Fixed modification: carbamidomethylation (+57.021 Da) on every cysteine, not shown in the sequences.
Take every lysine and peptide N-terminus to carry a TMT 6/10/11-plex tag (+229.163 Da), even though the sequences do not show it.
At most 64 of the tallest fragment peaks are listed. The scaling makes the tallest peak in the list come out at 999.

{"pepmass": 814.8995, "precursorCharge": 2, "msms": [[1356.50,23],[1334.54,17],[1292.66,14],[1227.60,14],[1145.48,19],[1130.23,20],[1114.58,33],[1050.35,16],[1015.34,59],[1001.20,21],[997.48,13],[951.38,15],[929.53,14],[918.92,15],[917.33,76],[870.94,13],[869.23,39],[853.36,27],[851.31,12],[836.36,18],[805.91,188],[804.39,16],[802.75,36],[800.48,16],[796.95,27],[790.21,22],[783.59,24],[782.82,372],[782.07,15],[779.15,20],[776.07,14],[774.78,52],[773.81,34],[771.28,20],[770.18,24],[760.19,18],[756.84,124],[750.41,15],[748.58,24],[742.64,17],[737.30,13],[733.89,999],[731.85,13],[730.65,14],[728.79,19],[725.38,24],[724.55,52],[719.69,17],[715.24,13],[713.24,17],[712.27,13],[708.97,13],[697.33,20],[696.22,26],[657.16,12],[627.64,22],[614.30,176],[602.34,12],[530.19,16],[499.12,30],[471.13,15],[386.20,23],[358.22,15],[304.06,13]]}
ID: GVIDM[Oxidation]GNS[Phospho]LIER (99%)
Molecular formula: C62[13C]4H115N17[15N]O25PS | Calculated monoisotopic mass: 1627.7844 Da | Error: +0.1 ppm | Cleavages seen: 2 of 11 | Taxon: Homo sapiens | Neutral mass: 1627.784 Da | Order not shown by the fragments: G1-V2, I3-D4, M5-R12
Fragment ions:
- y8, 1015.34
- b2 +GV, 386.20
- b4 +ID, 614.30
- y7-H3PO4, 770.18
- y8-H3PO4, 917.33
- y10-H3PO4, 1145.48
- b8-H3PO4, 1001.20
- b9-H3PO4, 1114.58
- b10-H3PO4, 1227.60
- b11-H3PO4, 1356.50
- precursor-H2O++, 805.91

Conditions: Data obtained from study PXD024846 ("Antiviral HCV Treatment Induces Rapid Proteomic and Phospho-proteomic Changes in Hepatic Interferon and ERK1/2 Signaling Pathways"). Taxonomy: Homo sapiens. The instrument was Orbitrap Fusion. The fragment scans are low resolution (about ±0.5 m/z).